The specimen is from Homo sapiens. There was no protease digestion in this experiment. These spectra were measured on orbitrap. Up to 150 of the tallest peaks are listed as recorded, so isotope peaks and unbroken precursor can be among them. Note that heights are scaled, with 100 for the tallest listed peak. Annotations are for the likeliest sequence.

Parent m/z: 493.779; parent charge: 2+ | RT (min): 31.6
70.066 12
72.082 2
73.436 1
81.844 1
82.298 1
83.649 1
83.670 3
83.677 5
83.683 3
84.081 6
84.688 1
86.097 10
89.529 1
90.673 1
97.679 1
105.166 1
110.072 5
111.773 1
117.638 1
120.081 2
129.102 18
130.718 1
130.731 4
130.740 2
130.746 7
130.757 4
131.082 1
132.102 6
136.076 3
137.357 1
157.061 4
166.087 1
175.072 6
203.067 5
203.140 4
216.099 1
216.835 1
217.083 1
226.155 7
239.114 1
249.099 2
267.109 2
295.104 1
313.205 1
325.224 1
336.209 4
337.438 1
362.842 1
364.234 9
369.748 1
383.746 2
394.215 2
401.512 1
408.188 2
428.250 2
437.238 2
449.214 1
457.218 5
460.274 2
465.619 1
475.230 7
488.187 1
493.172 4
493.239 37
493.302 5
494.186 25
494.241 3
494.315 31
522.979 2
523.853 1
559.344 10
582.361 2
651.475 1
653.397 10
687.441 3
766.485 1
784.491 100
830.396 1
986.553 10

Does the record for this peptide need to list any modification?
None to report.

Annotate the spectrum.
y1 +L: 132.102
y2 +A: 203.140
y4 +KE: 460.274
y5 +V: 559.344
y6 +K: 687.441
y7 +P: 784.491
b2 +SD: 203.067
y7-H2O: 766.485
y7-H2O²⁺: 383.746
a2: 175.072
precursor: 986.553
int PK: 226.155
int PKV: 325.224
int VKEA: 428.250
int PKVKE: 582.361
int PKVKEA: 653.397
P immonium: 70.066
V immonium: 72.082
K-NH3 immonium: 84.081
L/I immonium: 86.097

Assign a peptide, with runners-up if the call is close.
SDPKVKEAL, confident, 99%